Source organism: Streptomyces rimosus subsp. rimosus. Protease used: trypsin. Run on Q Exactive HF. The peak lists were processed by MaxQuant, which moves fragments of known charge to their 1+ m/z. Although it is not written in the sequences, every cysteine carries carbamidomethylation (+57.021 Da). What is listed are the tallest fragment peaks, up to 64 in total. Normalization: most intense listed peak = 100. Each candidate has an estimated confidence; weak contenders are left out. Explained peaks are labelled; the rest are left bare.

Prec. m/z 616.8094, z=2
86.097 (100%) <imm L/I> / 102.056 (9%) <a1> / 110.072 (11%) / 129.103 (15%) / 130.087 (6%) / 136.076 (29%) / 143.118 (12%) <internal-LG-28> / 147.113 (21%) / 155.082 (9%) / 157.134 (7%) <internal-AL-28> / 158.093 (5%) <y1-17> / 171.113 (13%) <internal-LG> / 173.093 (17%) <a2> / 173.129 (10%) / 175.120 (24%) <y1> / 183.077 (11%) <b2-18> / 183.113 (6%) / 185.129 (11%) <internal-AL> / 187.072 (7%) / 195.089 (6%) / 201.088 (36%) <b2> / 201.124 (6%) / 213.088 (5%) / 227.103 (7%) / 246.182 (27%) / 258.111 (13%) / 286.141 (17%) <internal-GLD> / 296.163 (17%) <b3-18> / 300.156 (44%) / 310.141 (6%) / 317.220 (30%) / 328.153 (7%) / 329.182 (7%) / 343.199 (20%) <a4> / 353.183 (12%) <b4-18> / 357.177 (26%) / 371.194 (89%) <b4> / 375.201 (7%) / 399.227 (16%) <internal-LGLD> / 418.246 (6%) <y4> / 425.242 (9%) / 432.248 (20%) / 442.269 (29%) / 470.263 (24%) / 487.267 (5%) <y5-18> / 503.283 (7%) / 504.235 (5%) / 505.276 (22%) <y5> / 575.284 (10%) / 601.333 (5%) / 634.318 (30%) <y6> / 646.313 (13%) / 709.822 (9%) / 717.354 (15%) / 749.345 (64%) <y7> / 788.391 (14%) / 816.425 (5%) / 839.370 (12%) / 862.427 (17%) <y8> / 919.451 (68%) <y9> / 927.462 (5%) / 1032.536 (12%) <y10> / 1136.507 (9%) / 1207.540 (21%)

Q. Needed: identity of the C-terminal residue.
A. It is arginine (R).

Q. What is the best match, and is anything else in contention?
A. EALGLDESAATR (0.99)